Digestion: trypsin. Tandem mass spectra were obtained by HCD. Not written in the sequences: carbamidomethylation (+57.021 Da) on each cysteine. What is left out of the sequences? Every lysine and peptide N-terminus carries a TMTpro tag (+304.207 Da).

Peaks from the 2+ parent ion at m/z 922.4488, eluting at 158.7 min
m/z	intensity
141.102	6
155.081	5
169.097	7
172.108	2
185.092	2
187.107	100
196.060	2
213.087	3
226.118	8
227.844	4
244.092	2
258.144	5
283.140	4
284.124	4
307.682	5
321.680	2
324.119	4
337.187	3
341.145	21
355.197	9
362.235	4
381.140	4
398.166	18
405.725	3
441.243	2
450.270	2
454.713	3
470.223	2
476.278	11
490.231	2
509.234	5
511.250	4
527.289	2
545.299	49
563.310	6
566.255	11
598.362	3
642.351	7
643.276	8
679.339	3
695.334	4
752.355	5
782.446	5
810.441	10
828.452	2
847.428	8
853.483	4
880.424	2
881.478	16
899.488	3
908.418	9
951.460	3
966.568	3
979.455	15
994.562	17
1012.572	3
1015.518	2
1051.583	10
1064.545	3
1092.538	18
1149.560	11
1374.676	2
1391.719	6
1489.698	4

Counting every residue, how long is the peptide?
Peptide length = 16 residues.

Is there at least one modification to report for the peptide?
Yes, record phosphorylation on S3.

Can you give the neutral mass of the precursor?
The neutral mass is 1842.883 Da, from (m/z − 1.00728) × 2.

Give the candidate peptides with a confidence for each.
GNS(ph)PPAALGPQDPAPA
Confidence in the match: 0.99

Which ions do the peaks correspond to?
y2 187.11 | b3-H3PO4 545.30 | PQD internal 341.15 | GPQD internal 398.17 | b8 1092.54 | b8-H3PO4 994.56 | b7-H3PO4 881.48 | b7 979.46 | b2 476.28 | b9 1149.56 | b6-H3PO4 810.44 | b9-H3PO4 1051.58 | y4 355.20 | b6 908.42 | PQ internal 226.12 | y9-H2O 847.43 | b3 643.28 | b4-H3PO4 642.35 | y2-H2O 169.10 | b12-H3PO4 1391.72 | y8 752.36 | GP internal 155.08 | y3 258.14 | PQDPA internal 509.23 | b1 362.24 | b12 1489.70 | GPQ internal 283.14 | y7 695.33 | DPA internal 284.12 | a8 1064.55 | y4-H2O 337.19 | DP internal 213.09 | a7 951.46 | a6 880.42 | PPAAL internal 450.27 | QD internal 244.09 | y5 470.22 | b11 1374.68 | DP-CO internal 185.09